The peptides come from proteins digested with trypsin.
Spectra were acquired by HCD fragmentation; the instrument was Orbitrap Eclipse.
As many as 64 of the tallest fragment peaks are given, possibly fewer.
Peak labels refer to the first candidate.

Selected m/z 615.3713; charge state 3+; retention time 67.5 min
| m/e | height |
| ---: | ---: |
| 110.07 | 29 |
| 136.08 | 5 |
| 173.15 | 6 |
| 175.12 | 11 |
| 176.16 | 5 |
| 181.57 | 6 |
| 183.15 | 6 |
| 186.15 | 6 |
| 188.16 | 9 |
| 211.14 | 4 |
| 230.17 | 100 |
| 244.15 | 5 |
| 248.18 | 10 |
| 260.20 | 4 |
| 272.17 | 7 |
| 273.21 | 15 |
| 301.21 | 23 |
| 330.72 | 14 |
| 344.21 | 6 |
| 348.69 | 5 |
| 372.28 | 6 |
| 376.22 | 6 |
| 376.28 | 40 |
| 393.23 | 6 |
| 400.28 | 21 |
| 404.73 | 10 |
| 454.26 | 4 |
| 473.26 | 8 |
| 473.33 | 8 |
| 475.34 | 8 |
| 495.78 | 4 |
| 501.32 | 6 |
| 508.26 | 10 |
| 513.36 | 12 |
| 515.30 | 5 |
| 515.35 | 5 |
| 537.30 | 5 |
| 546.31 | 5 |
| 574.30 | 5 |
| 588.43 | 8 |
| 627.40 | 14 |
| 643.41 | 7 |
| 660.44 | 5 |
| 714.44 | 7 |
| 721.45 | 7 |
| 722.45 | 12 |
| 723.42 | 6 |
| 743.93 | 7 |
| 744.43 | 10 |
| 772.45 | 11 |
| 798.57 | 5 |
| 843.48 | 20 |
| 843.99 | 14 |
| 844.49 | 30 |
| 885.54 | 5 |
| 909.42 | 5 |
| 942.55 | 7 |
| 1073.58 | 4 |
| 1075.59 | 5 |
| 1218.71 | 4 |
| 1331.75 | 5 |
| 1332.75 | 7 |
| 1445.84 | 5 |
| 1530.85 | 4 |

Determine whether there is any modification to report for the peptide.
Yes, it carries a TMT 6/10/11-plex tag on the N-terminus and a TMT 6/10/11-plex tag on K12.

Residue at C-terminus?
Lysine (K)

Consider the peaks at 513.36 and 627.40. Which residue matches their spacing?
Observed 114.04, residue mass 114.04, matched to asparagine (N).

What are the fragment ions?
376.28: y1 +K(+229.16); 660.44: y3 +QR; 330.72: y3^2+; 501.32: y6^2+ +VLE; 1331.75: y9 +NSE; 772.45: y11^2+ +VL; 515.30: y11^3+; 301.21: b1 +(+229.16)-A; 400.28: b2 +V; 513.36: b3 +L; 627.40: b4 +N; 714.44: b5 +S; 843.48: b6 +E; 942.55: b7 +V; 515.35: y2-17; 643.41: y3-17; 885.54: y5-17; 273.21: a1; 372.28: a2; 230.17: tag ion; 1332.75: y9 iso1

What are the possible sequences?
(+229.16)-AVLNSEVLEQRK(+229.16)
Match confidence: high